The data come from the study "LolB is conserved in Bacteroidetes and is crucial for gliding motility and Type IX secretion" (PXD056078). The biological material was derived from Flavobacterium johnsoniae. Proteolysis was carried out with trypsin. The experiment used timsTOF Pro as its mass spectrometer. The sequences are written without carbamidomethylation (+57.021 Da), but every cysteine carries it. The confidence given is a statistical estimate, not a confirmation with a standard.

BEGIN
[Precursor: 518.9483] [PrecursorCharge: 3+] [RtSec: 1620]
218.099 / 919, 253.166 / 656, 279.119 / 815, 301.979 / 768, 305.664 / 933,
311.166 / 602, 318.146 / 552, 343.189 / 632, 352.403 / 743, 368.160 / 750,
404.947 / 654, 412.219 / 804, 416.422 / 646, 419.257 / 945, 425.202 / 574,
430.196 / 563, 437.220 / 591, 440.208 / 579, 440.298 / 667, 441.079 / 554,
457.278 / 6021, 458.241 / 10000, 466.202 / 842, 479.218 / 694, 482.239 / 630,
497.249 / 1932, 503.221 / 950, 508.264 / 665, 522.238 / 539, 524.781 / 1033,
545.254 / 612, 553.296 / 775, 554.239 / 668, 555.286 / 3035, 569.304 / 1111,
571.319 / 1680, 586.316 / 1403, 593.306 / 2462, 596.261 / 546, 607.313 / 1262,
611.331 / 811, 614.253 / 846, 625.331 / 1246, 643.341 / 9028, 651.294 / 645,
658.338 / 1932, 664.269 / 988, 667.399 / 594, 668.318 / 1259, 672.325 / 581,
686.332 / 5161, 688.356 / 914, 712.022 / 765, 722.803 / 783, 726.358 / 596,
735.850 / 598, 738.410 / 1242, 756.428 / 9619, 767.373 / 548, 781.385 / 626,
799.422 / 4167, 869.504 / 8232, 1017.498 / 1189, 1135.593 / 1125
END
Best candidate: TKNNPMLIGEPGVGK - high
Modified residues: none; Chemical formula: C67H115N19O21S; Calculated monoisotopic mass: 1553.8236 Da; Mass error: -0.3 ppm; Bond coverage: 7 of 14; Precursor neutral mass: 1553.823 Da; Order not fixed by the main ion series: T1-N4, P11-K15
Matched peaks:
* 457.28 = y5
* 586.32 = y6
* 643.34 = y7
* 756.43 = y8
* 869.50 = y9
* 458.24 = b4
* 555.29 = b5
* 686.33 = b6
* 799.42 = b7
* 569.30 = y6-NH3
* 625.33 = y7-H2O
* 738.41 = y8-H2O
* 668.32 = b6-H2O
* 658.34 = a6